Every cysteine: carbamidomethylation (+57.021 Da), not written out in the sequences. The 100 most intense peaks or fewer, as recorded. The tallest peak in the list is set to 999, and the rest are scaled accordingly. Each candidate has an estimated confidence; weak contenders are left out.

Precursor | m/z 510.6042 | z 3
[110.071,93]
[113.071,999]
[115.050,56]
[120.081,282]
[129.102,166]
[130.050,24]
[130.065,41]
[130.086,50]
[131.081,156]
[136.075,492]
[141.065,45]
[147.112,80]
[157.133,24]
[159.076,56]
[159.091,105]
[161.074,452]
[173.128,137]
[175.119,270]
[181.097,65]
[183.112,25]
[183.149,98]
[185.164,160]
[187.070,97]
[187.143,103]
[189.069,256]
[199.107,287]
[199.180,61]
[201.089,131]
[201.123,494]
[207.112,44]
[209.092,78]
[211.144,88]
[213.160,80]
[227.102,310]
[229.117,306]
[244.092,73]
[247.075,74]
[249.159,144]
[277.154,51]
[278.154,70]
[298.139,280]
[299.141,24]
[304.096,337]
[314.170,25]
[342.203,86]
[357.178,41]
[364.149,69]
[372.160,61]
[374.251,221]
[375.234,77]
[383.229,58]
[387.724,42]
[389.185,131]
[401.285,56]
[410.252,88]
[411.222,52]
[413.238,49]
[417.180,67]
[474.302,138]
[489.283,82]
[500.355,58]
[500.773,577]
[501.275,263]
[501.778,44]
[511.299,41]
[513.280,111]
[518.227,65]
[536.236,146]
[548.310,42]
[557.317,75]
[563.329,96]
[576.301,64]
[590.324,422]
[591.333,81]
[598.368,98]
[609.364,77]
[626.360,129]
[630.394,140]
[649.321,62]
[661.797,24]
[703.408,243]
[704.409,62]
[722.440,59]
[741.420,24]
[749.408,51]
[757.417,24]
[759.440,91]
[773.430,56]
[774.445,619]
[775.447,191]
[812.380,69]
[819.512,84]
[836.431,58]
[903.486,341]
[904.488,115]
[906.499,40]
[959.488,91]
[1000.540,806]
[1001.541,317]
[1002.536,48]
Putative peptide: GMDIIPEAITDAKR
Confidence: firm
Other contenders: none found
Chemical formula: C65H112N18O22S | Intensity explained: 45% | Bonds covered: 10 of 13 | Protein match: Uncharacterized RNA methyltransferase SMU_1779c (SMU_1779c, Q8DSK3) | Protein positions: 332-345 | Protein's organism: Streptococcus mutans | Residues the ladder does not order: G1-M2, T10-D11, A12-K13
Peak identities:
175.119  y1
374.251  y3
590.324  y5
703.408  y6
774.445  y7
387.724  y7^2
903.486  y8
1000.540  y9
500.773  y9^2
557.317  y10^2
189.069  b2
304.096  b3
417.180  b4
757.417  y7-NH3
548.310  y10-H2O^2
161.074  a2
389.185  a4
298.139  int PEA
314.170  int EAI
342.203  int DII
411.222  int IPEA
299.141  int PEA isotope
501.275  y9^2 isotope
501.778  y9^2 2nd isotope
591.333  y5 isotope
704.409  y6 isotope
775.447  y7 isotope
904.488  y8 isotope
1001.541  y9 isotope
1002.536  y9 2nd isotope

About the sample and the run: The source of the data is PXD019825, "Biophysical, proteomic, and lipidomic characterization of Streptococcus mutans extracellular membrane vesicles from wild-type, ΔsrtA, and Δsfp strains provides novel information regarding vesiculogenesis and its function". The biological material was derived from Streptococcus mutans serotype C. Sample details: material: cytoplasmic membrane; medium: Terleckyj defined medium; genotype: srtA deletion. The enzyme used for digestion was trypsin. Spectra were acquired on Q Exactive HF.